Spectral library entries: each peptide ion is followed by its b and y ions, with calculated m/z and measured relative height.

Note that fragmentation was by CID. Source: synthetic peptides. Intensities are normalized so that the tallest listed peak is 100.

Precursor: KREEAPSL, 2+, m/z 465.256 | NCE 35
219.134 -> 10 <y2>
285.203 -> 4 <b2>
307.666 -> 2 <b5++>
316.187 -> 70 <y3>
356.193 -> 51 <b6++>
387.224 -> 15 <y4>
399.709 -> 100 <b7++>
401.209 -> 3 <y7++>
414.246 -> 4 <b3>
543.289 -> 22 <b4>
614.326 -> 98 <b5>
645.309 -> 1 <y6>
711.378 -> 6 <b6>
798.410 -> 5 <b7>
801.410 -> 6 <y7>

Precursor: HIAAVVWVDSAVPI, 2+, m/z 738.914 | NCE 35
229.155 -> 28 <y2>
328.223 -> 2 <y3>
438.758 -> 2 <b8++>
492.293 -> 3 <b5>
575.306 -> 9 <b11++>
591.361 -> 5 <b6>
601.319 -> 3 <y6>
624.840 -> 26 <b12++>
673.367 -> 9 <b13++>
700.388 -> 3 <y7>
777.441 -> 4 <b7>
876.509 -> 5 <b8>
886.467 -> 4 <y8>
985.535 -> 2 <y9>
991.536 -> 1 <b9>
1149.605 -> 7 <b11>
1248.674 -> 100 <b12>

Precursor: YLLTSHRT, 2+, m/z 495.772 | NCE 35
250.632 -> 10 <y4++>
276.167 -> 9 <y2>
277.155 -> 66 <b2>
301.156 -> 4 <y5++>
358.192 -> 62 <b6++>
390.239 -> 13 <b3>
413.226 -> 18 <y3>
414.240 -> 20 <y7++>
436.243 -> 45 <b7++>
500.258 -> 11 <y4>
578.318 -> 2 <b5>
601.305 -> 81 <y5>
714.389 -> 100 <y6>
715.377 -> 34 <b6>
827.473 -> 2 <y7>
871.478 -> 3 <b7>

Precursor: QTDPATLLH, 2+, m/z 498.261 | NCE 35
156.077 -> 94 <y1>
230.114 -> 11 <b2>
242.150 -> 6 <y4++>
269.161 -> 31 <y2>
326.195 -> 91 <y6++>
345.140 -> 9 <b3>
382.245 -> 74 <y3>
383.708 -> 35 <y7++>
434.232 -> 13 <y8++>
442.193 -> 15 <b4>
483.293 -> 93 <y4>
513.230 -> 6 <b5>
554.330 -> 26 <y5>
614.278 -> 9 <b6>
651.382 -> 57 <y6>
727.362 -> 11 <b7>
766.409 -> 26 <y7>
840.446 -> 100 <b8>
867.457 -> 7 <y8>

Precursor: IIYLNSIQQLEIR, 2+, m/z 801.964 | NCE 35
227.175 -> 2 <b2>
288.203 -> 33 <y2>
390.239 -> 33 <b3>
417.246 -> 64 <y3>
493.785 -> 3 <y8++>
503.323 -> 27 <b4>
530.330 -> 38 <y4>
550.807 -> 8 <y9++>
607.349 -> 7 <y10++>
617.366 -> 21 <b5>
658.388 -> 48 <y5>
688.880 -> 55 <y11++>
704.398 -> 24 <b6>
745.422 -> 25 <y12++>
786.447 -> 100 <y6>
817.482 -> 13 <b7>
899.531 -> 33 <y7>
945.540 -> 15 <b8>
986.563 -> 49 <y8>
1073.599 -> 34 <b9>
1100.606 -> 79 <y9>
1186.683 -> 48 <b10>
1213.690 -> 31 <y10>
1315.726 -> 26 <b11>
1376.753 -> 13 <y11>
1428.810 -> 37 <b12>

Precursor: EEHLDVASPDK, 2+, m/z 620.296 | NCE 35
359.193 -> 18 <y3>
396.151 -> 12 <b3>
446.225 -> 24 <y4>
491.254 -> 100 <y9++>
509.235 -> 6 <b4>
517.262 -> 18 <y5>
555.775 -> 12 <y10++>
723.331 -> 6 <b6>
731.357 -> 35 <y7>
794.368 -> 12 <b7>
844.441 -> 24 <y8>
881.400 -> 12 <b8>

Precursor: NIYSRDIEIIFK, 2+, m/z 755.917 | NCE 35
228.134 -> 2 <b2>
294.181 -> 32 <y2>
375.182 -> 2 <b6++>
391.198 -> 2 <b3>
407.265 -> 16 <y3>
431.725 -> 2 <b7++>
439.255 -> 1 <y7++>
496.246 -> 9 <b8++>
520.349 -> 28 <y4>
552.788 -> 15 <b9++>
560.822 -> 1 <y9++>
609.330 -> 6 <b10++>
634.331 -> 6 <b5>
642.353 -> 11 <y10++>
649.392 -> 7 <y5>
682.864 -> 5 <b11++>
698.895 -> 5 <y11++>
749.358 -> 15 <b6>
762.476 -> 5 <y6>
862.442 -> 8 <b7>
877.503 -> 12 <y7>
991.484 -> 80 <b8>
1104.568 -> 76 <b9>
1120.636 -> 4 <y9>
1217.652 -> 100 <b10>
1283.699 -> 7 <y10>
1364.721 -> 31 <b11>

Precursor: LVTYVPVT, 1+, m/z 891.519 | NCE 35
314.207 -> 2 <b3>
316.187 -> 5 <y3>
415.255 -> 1 <y4>
477.271 -> 15 <b4>
576.339 -> 58 <b5>
578.318 -> 3 <y5>
673.392 -> 19 <b6>
679.366 -> 40 <y6>
772.460 -> 100 <b7>
778.435 -> 3 <y7>

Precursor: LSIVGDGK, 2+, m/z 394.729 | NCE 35
201.123 -> 36 <b2>
204.134 -> 12 <y2>
294.671 -> 16 <y6++>
314.207 -> 9 <b3>
319.161 -> 2 <y3>
376.183 -> 46 <y4>
413.276 -> 13 <b4>
475.251 -> 62 <y5>
585.324 -> 7 <b6>
588.335 -> 100 <y6>
675.367 -> 25 <y7>

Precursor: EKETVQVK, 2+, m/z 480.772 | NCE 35
246.181 -> 10 <y2>
358.185 -> 20 <b6++>
374.240 -> 30 <y3>
387.187 -> 20 <b3>
407.719 -> 20 <b7++>
416.250 -> 40 <y7++>
574.356 -> 40 <y5>
703.398 -> 100 <y6>
814.430 -> 10 <b7>